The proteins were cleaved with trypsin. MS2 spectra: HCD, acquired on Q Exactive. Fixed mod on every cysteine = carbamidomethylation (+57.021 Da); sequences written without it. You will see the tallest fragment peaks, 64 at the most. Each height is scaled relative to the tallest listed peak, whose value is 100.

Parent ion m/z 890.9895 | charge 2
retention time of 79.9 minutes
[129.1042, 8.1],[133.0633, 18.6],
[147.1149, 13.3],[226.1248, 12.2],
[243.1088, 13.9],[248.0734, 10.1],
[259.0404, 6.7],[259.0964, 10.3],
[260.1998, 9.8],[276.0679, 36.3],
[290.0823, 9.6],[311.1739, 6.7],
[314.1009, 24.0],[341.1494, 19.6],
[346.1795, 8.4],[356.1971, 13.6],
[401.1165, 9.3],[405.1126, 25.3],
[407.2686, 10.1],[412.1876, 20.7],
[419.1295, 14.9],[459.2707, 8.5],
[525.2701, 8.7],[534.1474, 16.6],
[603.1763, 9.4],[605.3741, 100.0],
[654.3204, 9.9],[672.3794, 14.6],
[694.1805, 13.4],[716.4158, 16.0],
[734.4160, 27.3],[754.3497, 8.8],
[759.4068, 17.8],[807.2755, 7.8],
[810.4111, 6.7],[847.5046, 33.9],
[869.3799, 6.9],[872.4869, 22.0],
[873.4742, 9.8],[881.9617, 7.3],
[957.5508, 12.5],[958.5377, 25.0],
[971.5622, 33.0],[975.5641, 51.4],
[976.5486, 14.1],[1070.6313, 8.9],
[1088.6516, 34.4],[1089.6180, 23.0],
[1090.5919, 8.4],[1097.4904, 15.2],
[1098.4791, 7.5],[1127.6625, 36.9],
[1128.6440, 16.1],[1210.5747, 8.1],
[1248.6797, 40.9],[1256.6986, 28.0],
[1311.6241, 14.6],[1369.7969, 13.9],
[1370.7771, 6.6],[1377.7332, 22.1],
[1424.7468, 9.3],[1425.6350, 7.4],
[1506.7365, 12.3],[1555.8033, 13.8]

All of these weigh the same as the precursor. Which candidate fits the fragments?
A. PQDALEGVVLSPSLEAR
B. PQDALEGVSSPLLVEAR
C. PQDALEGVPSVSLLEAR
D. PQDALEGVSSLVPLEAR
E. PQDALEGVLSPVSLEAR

PQDALEGVVLSPSLEAR, candidate A.

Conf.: 0.99
Matched peaks:
226.1248 → b2
341.1494 → b3
412.1876 → b4
525.2701 → b5
654.3204 → b6
672.3794 → y6
759.4068 → y7
810.4111 → b8
872.4869 → y8
881.9617 → precursor-H2O++
971.5622 → y9
1070.6313 → y10
1127.6625 → y11
1256.6986 → y12
1369.7969 → y13